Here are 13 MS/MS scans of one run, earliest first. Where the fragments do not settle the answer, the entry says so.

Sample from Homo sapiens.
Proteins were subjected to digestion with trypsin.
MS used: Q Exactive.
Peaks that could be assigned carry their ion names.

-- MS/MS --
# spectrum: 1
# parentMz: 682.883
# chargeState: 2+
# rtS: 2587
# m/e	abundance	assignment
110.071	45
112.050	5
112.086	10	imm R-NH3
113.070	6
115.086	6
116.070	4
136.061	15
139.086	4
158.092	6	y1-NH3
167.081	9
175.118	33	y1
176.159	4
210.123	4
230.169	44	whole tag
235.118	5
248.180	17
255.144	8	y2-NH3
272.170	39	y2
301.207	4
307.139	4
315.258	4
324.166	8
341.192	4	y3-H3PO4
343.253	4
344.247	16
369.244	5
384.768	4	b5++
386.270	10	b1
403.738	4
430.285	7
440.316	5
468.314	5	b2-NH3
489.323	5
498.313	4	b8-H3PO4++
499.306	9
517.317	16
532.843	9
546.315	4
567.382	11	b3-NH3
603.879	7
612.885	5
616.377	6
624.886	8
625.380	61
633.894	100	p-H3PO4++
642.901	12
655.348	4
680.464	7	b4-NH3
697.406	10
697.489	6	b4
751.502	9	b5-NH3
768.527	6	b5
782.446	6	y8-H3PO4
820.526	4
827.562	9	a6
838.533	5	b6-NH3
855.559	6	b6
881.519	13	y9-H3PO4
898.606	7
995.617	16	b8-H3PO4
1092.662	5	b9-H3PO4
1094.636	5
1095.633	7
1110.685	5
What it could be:
* (tmt)-RVVLASAS(ph)PR, probability 0.99
Formula: C53[13C]4H103N17[15N]O18P; Theoretical neutral mass: 1363.7540 Da; Matched intensity: 50%; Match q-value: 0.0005; Species: Homo sapiens; Residues the ladder does not order: V2-L4, A7-S8

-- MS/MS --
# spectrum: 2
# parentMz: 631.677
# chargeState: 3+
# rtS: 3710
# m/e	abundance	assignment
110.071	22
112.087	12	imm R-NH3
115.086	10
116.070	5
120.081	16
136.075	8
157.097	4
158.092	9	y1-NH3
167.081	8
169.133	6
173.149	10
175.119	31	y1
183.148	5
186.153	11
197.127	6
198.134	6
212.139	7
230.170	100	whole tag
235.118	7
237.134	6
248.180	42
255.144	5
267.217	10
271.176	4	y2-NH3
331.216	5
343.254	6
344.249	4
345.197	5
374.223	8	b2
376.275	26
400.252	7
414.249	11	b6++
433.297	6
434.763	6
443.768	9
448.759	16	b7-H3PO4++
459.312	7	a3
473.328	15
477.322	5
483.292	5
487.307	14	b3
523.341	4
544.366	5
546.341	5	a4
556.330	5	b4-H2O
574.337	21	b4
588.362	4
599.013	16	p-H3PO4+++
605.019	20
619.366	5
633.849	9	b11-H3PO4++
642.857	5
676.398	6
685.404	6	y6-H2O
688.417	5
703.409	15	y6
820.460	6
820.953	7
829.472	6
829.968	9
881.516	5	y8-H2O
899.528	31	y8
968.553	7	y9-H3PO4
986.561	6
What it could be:
* (tmt)-GSLSPRS(ph)PVSSLQIR, probability 0.98
Formula: C75[13C]4H139N23[15N]O27P; Theoretical neutral mass: 1892.0084 Da; Matched intensity: 47%; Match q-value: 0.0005; Species: Homo sapiens; Residues the ladder does not order: G1-S2, P5-R6, P8-V9, S10-I14

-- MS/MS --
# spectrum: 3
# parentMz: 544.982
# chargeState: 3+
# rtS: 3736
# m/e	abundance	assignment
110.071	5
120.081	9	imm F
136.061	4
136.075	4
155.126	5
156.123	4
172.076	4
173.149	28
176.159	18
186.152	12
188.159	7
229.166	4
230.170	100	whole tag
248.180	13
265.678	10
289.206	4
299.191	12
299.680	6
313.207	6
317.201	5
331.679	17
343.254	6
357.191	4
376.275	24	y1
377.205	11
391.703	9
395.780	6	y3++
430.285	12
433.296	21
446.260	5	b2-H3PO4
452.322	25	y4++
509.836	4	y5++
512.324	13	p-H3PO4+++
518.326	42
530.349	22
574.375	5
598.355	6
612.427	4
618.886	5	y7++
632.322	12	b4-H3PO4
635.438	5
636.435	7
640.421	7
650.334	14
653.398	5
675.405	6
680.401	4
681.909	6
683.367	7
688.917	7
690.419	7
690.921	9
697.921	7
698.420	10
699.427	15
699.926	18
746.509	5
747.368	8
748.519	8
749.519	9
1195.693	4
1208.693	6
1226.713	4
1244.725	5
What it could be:
* (tmt)-S(ph)FADIGK(tmt)K(tmt), probability 0.90
Formula: C63[13C]12H125N13[15N]3O21P; Theoretical neutral mass: 1631.9256 Da; Matched intensity: 29%; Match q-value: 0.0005; Residues the ladder does not order: F2-A3, G6-K7

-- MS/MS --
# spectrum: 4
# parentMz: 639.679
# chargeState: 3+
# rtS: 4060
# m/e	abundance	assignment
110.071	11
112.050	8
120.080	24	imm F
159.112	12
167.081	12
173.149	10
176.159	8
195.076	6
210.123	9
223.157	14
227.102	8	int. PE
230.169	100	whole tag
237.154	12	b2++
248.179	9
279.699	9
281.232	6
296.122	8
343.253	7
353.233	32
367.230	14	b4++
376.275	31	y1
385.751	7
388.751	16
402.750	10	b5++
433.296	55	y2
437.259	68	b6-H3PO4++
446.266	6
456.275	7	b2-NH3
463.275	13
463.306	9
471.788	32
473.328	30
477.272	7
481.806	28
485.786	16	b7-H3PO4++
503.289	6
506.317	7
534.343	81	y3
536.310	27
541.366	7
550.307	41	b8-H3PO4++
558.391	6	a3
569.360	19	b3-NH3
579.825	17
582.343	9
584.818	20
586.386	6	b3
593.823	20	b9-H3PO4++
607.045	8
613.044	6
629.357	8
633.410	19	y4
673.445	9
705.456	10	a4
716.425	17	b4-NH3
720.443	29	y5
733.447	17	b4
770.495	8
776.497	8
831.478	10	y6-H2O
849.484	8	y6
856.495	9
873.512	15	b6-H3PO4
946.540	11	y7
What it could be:
* (tmt)-RSIFAS(ph)PESVTGK(tmt), probability 0.99
Formula: C76[13C]8H140N19[15N]2O27P; Theoretical neutral mass: 1916.0174 Da; Matched intensity: 59%; Species: Homo sapiens; Residues the ladder does not order: R1-S2

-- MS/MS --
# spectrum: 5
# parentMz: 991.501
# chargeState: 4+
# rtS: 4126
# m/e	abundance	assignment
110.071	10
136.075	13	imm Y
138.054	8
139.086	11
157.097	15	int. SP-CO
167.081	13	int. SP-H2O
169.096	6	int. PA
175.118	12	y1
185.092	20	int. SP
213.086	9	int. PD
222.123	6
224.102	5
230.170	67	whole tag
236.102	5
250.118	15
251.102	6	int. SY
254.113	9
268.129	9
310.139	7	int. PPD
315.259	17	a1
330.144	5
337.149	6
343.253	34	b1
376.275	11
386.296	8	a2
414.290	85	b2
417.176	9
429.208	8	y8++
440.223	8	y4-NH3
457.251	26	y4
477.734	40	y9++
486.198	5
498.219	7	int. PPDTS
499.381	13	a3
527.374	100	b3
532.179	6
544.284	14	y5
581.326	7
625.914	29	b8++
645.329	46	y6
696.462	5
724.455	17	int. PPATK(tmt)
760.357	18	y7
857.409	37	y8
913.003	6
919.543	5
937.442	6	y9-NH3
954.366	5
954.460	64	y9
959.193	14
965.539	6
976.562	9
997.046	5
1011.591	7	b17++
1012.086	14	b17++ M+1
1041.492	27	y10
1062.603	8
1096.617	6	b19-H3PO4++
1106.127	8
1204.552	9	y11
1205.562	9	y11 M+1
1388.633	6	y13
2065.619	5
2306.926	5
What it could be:
* (tmt)-LALPPATK(tmt)PATTSEGGATS(ph)PTSPSYSPPDTSPANR, probability 0.40
* (tmt)-LALPPATK(tmt)PATTSEGGATSPTS(ph)PSYSPPDTSPANR, probability 0.10
* (tmt)-LALPPATK(tmt)PATTSEGGAT(ph)SPTSPSYSPPDTSPANR, probability 0.10
* (tmt)-LALPPATK(tmt)PATTS(ph)EGGATSPTSPSYSPPDTSPANR, probability 0.10

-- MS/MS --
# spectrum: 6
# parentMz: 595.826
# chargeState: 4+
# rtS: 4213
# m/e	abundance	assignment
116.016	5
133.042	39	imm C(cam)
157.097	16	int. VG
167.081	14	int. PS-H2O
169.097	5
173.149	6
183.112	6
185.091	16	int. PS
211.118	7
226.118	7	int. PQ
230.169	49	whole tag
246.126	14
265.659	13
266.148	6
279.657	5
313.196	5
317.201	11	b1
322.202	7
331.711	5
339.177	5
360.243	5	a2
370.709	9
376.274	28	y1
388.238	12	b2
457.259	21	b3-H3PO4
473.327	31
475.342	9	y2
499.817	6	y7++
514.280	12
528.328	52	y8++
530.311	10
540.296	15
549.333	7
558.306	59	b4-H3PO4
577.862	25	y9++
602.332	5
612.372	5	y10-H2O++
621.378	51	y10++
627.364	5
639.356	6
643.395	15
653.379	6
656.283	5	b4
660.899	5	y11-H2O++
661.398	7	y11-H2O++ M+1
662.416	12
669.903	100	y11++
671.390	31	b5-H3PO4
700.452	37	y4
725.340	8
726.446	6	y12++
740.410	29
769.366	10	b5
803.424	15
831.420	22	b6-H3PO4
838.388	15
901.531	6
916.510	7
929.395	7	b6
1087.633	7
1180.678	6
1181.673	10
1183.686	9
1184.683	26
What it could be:
* (tmt)-SAS(ph)TLC(cam)LPSVGAARPQVK(tmt), probability 0.90
* (tmt)-SAST(ph)LC(cam)LPSVGAARPQVK(tmt), probability 0.05
Formula: C94[13C]8H177N26[15N]2O32PS; Theoretical neutral mass: 2379.2751 Da; Matched intensity: 65%; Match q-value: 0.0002; Residues the ladder does not order: S3-T4, A12-R14, P15-Q16

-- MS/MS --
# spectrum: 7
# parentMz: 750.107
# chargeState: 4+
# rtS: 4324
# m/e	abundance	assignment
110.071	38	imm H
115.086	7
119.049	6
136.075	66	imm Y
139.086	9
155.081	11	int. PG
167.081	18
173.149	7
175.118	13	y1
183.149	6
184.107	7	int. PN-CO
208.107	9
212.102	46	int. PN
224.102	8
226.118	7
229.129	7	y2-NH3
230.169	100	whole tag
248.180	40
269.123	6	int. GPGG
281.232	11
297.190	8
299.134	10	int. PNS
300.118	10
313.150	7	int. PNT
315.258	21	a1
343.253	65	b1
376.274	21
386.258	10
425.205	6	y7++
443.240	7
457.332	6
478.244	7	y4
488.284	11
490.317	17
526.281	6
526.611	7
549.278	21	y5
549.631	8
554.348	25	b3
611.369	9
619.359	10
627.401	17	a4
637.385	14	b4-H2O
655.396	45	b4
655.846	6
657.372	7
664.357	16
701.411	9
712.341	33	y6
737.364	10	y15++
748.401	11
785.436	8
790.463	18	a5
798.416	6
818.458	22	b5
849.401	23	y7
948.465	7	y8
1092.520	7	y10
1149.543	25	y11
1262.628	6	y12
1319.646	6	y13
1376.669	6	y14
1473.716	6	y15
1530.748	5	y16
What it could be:
* (tmt)-LPNTYPNSSS(ph)PGPGGLGGSVHYATMAR, probability 0.60
* (tmt)-LPNTYPNS(ph)SSPGPGGLGGSVHYATMAR, probability 0.20
* (tmt)-LPNTYPNSS(ph)SPGPGGLGGSVHYATMAR, probability 0.20
Species: Homo sapiens

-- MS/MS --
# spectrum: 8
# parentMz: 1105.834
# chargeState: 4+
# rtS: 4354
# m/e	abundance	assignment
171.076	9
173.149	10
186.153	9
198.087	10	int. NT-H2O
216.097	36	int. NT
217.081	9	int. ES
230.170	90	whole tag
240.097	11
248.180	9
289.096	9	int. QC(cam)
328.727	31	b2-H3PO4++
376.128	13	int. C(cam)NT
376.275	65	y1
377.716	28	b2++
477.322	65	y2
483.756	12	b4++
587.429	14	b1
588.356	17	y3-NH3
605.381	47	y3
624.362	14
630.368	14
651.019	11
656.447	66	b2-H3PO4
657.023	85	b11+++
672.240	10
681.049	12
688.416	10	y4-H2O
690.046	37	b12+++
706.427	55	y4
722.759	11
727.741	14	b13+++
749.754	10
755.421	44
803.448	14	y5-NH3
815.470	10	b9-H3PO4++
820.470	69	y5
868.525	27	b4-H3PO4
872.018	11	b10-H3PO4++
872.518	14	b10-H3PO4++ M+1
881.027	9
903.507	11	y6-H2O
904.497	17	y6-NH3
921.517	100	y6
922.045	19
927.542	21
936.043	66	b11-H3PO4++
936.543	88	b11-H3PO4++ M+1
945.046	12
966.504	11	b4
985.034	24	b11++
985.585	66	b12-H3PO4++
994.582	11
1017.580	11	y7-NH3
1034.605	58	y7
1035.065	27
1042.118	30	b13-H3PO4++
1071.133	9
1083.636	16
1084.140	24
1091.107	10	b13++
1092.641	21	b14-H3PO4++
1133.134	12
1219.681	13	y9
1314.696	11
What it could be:
* (tmt)-K(tmt)S(ph)PDK(tmt)TESSLQVITVTSEQC(cam)NTNALTNTQTK(tmt), probability 0.99
Formula: C172[13C]16H320N45[15N]4O67PS; Theoretical neutral mass: 4419.3016 Da; Matched intensity: 80%; Species: Homo sapiens; Residues the ladder does not order: P3-D4, K5-Q11, T14-T22, N23-A24

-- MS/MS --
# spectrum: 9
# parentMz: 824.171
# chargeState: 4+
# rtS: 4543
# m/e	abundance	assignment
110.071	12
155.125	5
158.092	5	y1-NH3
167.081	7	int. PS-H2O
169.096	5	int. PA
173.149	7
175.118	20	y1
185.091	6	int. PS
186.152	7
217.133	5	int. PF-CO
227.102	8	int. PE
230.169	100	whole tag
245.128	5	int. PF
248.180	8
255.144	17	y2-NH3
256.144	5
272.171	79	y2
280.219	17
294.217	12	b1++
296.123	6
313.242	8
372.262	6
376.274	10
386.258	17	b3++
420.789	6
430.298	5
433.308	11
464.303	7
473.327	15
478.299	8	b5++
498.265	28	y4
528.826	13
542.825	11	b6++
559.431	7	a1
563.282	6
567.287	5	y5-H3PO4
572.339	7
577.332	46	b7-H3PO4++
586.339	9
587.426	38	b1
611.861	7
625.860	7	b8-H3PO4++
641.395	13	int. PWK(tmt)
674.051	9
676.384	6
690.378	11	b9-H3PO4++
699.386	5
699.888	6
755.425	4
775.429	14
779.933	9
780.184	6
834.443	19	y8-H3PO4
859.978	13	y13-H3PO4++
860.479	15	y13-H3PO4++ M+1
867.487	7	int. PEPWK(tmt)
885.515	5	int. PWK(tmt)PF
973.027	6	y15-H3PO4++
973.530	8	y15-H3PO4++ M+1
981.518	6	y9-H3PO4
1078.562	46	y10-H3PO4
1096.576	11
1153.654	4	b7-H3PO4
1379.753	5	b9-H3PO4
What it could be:
* (tmt)-K(tmt)PSPSES(ph)PEPWK(tmt)PFPAVS(ph)PEPR, probability 0.99
Formula: C137[13C]12H230N31[15N]3O45P2; Theoretical neutral mass: 3292.6543 Da; Matched intensity: 71%; Species: Homo sapiens; Residues the ladder does not order: P2-S3, P4-S5, S7-S18, P19-E20

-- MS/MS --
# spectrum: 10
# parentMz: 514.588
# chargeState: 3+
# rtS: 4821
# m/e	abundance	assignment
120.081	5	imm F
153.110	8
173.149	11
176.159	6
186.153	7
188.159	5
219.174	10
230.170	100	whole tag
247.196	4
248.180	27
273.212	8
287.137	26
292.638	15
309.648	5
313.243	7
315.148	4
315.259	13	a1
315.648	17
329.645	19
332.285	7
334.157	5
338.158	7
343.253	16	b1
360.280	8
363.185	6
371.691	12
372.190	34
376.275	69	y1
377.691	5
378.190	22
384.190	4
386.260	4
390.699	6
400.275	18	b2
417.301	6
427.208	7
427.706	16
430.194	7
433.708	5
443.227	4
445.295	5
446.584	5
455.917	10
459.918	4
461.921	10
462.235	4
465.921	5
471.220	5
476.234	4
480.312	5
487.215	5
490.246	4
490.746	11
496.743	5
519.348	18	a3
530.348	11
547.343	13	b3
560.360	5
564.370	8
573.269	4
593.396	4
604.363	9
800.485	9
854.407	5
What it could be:
* (tmt)-LGFSS(ph)S(ph)PTK(tmt), probability 0.40
* (tmt)-LGFS(ph)SS(ph)PTK(tmt), probability 0.25
* (tmt)-LGFSSS(ph)PT(ph)K(tmt), probability 0.10
* (tmt)-LGFS(ph)S(ph)SPTK(tmt), probability 0.05

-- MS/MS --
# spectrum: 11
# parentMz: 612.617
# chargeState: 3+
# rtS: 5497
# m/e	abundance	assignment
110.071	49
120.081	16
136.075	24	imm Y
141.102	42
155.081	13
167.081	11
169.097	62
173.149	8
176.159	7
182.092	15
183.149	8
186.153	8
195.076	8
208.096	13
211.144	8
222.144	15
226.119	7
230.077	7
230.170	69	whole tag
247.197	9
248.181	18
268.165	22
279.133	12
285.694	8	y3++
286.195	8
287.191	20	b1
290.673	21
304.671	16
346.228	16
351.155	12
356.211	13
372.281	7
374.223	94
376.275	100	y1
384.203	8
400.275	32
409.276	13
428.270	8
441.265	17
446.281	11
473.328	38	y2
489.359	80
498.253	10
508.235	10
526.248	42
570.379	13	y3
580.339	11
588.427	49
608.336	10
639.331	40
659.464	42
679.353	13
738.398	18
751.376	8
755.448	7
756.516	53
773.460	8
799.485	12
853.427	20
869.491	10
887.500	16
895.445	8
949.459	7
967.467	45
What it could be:
* (tmt)-GY(ph)GGS(ph)VDSGPPPK(tmt), probability 0.45
* (tmt)-GYGGS(ph)VDS(ph)GPPPK(tmt), probability 0.35
* (tmt)-GY(ph)GGSVDS(ph)GPPPK(tmt), probability 0.10
Species: Homo sapiens

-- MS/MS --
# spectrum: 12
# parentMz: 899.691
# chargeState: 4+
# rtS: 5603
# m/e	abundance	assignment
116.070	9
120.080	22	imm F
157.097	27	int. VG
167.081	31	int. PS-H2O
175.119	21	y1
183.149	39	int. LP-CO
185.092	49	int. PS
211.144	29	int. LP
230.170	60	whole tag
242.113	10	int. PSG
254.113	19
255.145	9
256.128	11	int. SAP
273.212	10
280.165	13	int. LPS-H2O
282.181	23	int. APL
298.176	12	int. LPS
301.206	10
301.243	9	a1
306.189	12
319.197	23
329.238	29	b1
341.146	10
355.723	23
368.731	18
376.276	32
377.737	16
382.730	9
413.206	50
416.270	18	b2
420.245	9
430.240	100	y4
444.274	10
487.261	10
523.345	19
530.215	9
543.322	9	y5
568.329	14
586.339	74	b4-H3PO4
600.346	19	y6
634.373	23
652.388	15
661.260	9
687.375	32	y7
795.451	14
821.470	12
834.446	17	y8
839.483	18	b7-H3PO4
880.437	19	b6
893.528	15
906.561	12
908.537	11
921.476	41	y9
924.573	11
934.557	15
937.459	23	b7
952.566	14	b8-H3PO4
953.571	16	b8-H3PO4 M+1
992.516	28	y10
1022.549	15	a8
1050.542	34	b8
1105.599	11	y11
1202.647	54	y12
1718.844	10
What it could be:
* (tmt)-VSTS(ph)PVGLPSIDPSGSSPSSSSAPLASFSGIPGTR, probability 0.65
* (tmt)-VST(ph)SPVGLPSIDPSGSSPSSSSAPLASFSGIPGTR, probability 0.20
Species: Homo sapiens

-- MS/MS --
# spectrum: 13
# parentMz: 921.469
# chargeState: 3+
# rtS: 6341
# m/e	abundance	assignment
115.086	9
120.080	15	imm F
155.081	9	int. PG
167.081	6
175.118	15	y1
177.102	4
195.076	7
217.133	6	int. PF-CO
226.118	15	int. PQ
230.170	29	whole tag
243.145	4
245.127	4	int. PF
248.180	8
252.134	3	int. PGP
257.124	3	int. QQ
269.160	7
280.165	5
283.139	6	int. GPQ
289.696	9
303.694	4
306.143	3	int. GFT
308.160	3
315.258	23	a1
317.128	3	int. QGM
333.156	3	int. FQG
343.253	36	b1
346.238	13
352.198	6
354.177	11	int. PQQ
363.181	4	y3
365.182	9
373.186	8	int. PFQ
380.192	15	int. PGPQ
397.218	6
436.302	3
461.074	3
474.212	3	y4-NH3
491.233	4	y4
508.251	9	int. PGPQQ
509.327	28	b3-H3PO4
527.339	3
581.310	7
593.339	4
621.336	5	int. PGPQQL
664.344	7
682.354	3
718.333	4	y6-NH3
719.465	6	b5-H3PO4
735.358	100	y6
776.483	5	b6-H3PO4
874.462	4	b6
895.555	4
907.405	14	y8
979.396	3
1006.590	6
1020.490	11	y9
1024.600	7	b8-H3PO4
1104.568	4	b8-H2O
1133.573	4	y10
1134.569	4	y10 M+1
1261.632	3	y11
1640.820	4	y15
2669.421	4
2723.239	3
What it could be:
* (tmt)-IPS(ph)PIGFTPGPQQLLGDPFQGMR, probability 0.99
Formula: C120[13C]4H194N30[15N]O36PS; Theoretical neutral mass: 2761.3866 Da; Matched intensity: 74%; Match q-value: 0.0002; Species: Homo sapiens; Residues the ladder does not order: P2-G6, F7-T8, P9-Q12, G16-D17, P18-F19, G21-M22